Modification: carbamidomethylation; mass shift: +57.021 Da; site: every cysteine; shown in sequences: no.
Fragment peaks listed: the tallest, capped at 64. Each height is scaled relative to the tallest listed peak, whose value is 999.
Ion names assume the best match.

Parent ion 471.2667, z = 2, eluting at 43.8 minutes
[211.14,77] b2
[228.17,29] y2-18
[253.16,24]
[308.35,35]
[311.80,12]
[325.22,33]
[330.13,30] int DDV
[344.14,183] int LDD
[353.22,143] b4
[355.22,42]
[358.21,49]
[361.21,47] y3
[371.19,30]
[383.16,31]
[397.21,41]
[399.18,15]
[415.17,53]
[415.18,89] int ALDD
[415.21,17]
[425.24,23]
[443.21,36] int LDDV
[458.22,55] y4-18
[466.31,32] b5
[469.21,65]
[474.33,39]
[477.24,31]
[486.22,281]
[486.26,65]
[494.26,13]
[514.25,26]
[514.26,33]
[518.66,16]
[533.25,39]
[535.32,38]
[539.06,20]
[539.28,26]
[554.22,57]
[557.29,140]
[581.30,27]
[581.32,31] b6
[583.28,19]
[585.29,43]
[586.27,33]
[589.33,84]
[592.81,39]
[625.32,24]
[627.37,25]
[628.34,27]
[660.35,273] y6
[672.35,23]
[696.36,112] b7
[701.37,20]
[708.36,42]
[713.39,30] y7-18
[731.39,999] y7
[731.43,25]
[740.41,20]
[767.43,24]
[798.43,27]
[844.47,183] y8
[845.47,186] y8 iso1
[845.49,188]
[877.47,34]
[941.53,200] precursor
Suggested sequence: PLAALDDVK 99%
PTMs: none | Monoisotopic mass: 940.5229 Da | Precursor error: -4.3 ppm | Protein's organism: Caulobacter vibrioides | Peptide ends: one end was not made by the enzyme

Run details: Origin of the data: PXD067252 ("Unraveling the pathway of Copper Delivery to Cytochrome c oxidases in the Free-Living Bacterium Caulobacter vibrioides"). Derived from Caulobacter vibrioides NA1000. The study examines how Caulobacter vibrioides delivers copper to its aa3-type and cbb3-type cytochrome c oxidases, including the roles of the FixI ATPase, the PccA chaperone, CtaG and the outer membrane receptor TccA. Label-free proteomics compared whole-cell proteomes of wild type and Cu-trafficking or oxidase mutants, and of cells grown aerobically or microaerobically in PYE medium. Experimental condition: strain: NA1000; material: whole cells. Enzyme: trypsin. MS/MS acquired on timsTOF Pro.